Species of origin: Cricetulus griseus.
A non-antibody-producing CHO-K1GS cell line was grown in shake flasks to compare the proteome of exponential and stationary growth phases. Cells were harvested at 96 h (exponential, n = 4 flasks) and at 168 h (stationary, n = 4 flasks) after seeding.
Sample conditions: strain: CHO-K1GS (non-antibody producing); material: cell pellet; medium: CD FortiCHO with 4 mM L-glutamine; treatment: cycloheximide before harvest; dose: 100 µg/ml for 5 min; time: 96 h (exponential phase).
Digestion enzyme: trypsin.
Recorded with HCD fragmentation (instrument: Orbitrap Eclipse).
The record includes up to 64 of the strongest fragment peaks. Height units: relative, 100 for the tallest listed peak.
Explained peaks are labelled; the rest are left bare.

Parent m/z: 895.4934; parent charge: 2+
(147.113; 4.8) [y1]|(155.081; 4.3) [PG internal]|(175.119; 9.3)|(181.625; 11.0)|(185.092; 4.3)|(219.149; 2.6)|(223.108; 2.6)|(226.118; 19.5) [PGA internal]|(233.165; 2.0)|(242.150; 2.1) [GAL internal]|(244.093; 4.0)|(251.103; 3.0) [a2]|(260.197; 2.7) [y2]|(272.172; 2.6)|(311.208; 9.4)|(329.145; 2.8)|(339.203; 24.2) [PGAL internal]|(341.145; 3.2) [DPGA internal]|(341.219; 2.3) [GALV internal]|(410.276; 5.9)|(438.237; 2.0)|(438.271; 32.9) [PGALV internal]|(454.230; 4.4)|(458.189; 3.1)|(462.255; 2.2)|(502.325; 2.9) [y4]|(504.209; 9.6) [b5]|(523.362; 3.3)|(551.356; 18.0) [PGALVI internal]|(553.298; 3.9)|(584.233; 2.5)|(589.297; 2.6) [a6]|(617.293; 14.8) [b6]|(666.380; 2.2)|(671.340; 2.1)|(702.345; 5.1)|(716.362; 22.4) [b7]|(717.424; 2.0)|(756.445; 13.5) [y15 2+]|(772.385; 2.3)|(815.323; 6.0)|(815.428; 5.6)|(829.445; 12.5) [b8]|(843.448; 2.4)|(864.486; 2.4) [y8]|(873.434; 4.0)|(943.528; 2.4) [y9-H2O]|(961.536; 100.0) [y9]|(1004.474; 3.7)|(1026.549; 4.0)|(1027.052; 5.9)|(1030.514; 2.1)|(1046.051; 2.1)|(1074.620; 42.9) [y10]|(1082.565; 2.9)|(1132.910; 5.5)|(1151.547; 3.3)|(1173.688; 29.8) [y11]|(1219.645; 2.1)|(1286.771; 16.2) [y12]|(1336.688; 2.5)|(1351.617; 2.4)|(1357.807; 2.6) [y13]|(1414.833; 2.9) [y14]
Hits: {"YDPGALVIPFSGALELK": 0.99}
Share of listed intensity explained: 73%
Cleavages seen: 11 of 16
Neutral mass: 1788.972 Da